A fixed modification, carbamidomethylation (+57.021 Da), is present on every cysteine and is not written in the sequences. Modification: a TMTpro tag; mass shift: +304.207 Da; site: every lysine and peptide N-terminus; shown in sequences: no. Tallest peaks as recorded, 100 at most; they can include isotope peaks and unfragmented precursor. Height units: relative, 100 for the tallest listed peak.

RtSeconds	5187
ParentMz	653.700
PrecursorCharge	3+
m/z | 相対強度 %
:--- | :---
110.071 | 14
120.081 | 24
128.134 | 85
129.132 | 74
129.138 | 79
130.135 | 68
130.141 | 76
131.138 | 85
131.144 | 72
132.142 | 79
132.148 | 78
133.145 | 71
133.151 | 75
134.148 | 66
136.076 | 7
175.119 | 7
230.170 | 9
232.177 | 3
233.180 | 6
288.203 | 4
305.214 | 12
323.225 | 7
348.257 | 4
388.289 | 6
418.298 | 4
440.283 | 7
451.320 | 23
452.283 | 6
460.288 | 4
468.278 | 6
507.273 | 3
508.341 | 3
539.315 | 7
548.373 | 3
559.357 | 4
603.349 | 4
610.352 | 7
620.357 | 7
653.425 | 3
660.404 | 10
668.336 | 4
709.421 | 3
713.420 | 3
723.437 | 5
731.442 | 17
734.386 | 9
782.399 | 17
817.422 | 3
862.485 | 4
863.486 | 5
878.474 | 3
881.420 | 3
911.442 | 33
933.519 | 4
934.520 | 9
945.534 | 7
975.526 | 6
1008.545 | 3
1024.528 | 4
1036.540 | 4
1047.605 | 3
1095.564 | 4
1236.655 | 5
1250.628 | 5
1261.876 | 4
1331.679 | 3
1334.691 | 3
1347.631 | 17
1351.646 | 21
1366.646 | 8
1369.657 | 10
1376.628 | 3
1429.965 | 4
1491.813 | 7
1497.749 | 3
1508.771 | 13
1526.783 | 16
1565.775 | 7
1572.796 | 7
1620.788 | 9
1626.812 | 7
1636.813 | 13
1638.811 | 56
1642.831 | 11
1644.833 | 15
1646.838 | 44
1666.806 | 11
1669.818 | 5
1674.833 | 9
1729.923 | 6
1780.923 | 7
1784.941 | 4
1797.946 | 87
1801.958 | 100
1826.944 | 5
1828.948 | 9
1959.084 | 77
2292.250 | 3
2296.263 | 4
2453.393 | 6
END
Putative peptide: YAALYQPLFDK plus a sodium ion in place of a proton (+21.982 Da), site not determined
ID confidence: 0.40
Alternatives: none of these, probability 0.60
Assignments:
- tag reporter, 128.134
- tag reporter, 131.138
- tag reporter, 129.138
- tag reporter, 132.142
- tag reporter, 132.148
- precursor, 1959.084
- tag reporter, 130.141
- tag reporter, 133.151
- tag reporter, 129.132
- tag reporter, 131.144
- tag reporter, 133.145
- tag reporter, 130.135
- tag reporter, 134.148
- immonium F, 120.081
- y1, 451.320
- b10, 1508.771
- whole tag, 305.214
- immonium Y, 136.076
- a1, 440.283
- y5, 945.534
- b2, 539.315
- b3, 610.352
- y10, 1491.813
- b1, 468.278
- b4, 723.437
- y7, 1236.655

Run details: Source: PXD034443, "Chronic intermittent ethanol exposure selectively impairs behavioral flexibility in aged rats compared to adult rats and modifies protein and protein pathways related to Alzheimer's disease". The sample was prepared from Rattus norvegicus. Experimental condition: material: hippocampus; time: aged (70 weeks old at start); tmt mix: ethanol gavage and water gavage rats; fraction: 16. The protease here was trypsin. Data were collected on Q Exactive HF.